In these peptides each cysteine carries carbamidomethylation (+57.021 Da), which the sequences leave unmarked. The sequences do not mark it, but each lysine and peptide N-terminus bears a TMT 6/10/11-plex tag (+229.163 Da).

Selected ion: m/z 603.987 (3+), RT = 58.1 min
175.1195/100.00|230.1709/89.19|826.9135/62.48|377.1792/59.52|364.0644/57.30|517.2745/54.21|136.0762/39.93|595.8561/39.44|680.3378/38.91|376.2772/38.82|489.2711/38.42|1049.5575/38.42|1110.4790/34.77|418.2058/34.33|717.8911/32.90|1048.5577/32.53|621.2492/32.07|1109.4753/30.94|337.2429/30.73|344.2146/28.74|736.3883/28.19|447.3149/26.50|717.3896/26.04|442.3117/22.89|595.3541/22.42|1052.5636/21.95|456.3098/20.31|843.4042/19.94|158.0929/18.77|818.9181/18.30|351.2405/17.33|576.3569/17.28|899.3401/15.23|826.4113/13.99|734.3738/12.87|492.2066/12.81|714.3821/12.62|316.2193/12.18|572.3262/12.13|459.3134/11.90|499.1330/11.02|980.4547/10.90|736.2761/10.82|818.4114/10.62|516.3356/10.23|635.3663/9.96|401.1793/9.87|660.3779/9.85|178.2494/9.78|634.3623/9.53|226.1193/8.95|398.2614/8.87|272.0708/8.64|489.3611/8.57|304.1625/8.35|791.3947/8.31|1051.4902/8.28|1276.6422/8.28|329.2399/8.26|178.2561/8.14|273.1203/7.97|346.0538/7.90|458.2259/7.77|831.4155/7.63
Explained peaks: 175.12 -> y1+ +R, 377.18 -> y3+ +SD, 492.21 -> y4+ +D, 621.25 -> y5+ +E, 736.28 -> y6+ +D, 899.34 -> y7+ +Y, 1109.48 -> y9+ +PI, 344.21 -> b1+ +N, 351.24 -> b2++ +K, 456.31 -> b4++ +PI, 595.35 -> b6++ +YD, 717.39 -> b8++ +ED, 818.41 -> b10++ +SD, 158.09 -> y1-NH3+, 273.12 -> y2-NH3+, 316.22 -> a1+, 136.08 -> immonium Y, 230.17 -> whole tag, 717.89 -> b8++ M+1, 818.92 -> b10++ M+1, 1110.48 -> y9+ M+1
Matches:
- NKPIYDEDSDR (firm)
Modified residues: only the fixed ones
Formula: C72[13C]8H126N18[15N]2O27
Calculated mass: 1808.9310 Da
Share of listed intensity explained: 43%
Organism: Desulfitobacterium hafniense
Neutral mass: 1808.939 Da
Peptide ends: one end was not made by the enzyme
Residues whose order the peaks leave open: P3-I4, S9-D10

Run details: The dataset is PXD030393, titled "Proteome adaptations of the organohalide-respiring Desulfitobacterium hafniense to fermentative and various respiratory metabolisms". Sample source (organism): Desulfitobacterium hafniense DCB-2. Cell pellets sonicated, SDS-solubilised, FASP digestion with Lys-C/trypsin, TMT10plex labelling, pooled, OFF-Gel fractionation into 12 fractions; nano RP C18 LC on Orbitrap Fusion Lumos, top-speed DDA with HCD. Cleavage enzyme: trypsin. Instrument = Orbitrap Fusion Lumos; fragmentation = HCD.